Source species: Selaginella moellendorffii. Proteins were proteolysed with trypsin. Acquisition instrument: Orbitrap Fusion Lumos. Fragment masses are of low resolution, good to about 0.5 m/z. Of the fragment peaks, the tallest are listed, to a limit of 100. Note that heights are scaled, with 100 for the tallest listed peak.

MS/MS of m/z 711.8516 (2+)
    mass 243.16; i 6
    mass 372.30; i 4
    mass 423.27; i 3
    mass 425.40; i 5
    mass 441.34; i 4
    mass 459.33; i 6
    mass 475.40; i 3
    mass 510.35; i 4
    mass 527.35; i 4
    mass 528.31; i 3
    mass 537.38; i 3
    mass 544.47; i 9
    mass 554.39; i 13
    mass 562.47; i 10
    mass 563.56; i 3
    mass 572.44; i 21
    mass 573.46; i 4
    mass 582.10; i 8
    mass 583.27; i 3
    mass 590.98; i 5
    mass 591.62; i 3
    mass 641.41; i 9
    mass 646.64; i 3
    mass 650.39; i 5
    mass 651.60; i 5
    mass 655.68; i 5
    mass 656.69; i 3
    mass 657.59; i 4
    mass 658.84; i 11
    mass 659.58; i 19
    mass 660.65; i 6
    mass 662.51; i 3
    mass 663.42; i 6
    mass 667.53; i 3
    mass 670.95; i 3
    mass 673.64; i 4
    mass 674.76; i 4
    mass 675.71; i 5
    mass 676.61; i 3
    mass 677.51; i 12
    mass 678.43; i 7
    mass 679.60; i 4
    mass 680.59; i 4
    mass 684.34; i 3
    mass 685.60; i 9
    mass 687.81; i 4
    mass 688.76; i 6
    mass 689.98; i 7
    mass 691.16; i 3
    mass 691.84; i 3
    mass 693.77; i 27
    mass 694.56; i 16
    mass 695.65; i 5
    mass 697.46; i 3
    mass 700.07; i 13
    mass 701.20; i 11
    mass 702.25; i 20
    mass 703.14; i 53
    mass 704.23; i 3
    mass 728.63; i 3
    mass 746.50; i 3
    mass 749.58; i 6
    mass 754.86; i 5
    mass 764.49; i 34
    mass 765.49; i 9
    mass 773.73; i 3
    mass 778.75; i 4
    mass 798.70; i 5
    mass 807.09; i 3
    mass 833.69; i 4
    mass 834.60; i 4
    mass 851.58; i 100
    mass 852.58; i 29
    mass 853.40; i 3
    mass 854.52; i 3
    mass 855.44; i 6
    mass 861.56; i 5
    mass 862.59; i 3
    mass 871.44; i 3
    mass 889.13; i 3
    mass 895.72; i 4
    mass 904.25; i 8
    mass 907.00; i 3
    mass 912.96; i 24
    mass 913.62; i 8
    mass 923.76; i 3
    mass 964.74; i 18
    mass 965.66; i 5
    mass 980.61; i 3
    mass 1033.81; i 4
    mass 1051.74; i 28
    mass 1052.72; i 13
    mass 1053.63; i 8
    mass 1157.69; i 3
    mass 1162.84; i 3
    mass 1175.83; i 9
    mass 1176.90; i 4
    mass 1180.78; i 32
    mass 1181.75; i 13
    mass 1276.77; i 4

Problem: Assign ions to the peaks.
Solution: y4 = 475.40 | y5 = 562.47 | y6 = 677.51 | y7 = 764.49 | y8 = 851.58 | y9 = 964.74 | y10 = 1051.74 | y11 = 1180.78 | b2 = 243.16 | b3 = 372.30 | b4 = 459.33 | b5 = 572.44 | b6 = 659.58 | b8 = 861.56 | b11 = 1175.83 | b12 = 1276.77 | y8-NH3 = 834.60 | b4-H2O = 441.34 | b5-H2O = 554.39 | b6-H2O = 641.41 | b11-H2O = 1157.69 | a5 or y5-H2O = 544.47 | precursor-H2O^2 = 703.14 | y5 isotope = 563.56 | b5 isotope = 573.46 | b6 isotope = 660.65 | y6 isotope = 678.43 | y7 isotope = 765.49 | y8 isotope = 852.58 | b8 isotope = 862.59 | y9 isotope = 965.66 | y10 isotope = 1052.72 | b11 isotope = 1176.90 | y11 isotope = 1181.75

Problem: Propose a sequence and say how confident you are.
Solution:
* LEESLSSDSNLTK, 99%

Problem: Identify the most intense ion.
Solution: The ion at m/z 851.58 is y8, corresponding to the last 8 residues (SSDSNLTK), charge 1+.